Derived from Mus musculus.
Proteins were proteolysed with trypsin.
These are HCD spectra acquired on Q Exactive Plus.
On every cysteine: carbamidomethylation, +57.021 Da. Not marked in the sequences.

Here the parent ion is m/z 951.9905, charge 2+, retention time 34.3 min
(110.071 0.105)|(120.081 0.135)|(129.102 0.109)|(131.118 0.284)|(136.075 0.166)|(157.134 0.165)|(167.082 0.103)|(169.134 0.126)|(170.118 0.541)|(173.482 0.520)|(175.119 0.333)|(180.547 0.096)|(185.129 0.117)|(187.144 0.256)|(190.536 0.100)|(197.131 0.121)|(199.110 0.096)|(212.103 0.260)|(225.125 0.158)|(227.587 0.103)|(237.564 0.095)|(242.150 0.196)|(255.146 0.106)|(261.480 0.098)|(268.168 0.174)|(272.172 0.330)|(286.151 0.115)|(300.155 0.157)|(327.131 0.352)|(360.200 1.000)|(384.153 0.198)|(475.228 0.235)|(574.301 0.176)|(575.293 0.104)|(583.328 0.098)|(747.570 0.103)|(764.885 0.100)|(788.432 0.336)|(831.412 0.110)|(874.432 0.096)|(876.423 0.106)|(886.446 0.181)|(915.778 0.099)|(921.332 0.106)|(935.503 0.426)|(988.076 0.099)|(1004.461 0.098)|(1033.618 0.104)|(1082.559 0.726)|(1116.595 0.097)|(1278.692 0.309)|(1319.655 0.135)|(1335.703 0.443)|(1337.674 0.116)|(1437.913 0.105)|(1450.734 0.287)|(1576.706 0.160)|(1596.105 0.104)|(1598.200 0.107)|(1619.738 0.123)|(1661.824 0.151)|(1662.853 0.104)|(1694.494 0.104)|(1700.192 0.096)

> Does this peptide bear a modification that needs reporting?
Yes. Modification entry: hydroxyisobutyrylation on K11.

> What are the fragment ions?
{"y1 +R": 175.12, "y3 +GQ": 360.20, "y4 +D": 475.23, "y5 +V": 574.30, "y6 +K[hydroxyisobutyryl]": 788.43, "y7 +F": 935.50, "y8 +F": 1082.56, "y10 +PV": 1278.69, "y11 +G": 1335.70, "y12 +D": 1450.73, "y14 +PN": 1661.82, "y14++": 831.41, "b2 +IQ": 242.15, "y2-NH3": 286.15, "y15-H2O++": 886.45, "b2-NH3": 225.13, "int(PN)": 212.10, "int(PND)": 327.13, "int(PNDG)": 384.15, "imm. F": 120.08}

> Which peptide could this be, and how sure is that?
IQPNDGPVFFK[hydroxyisobutyryl]VDGQR
Estimated confidence: 90%
Alternative assignments: none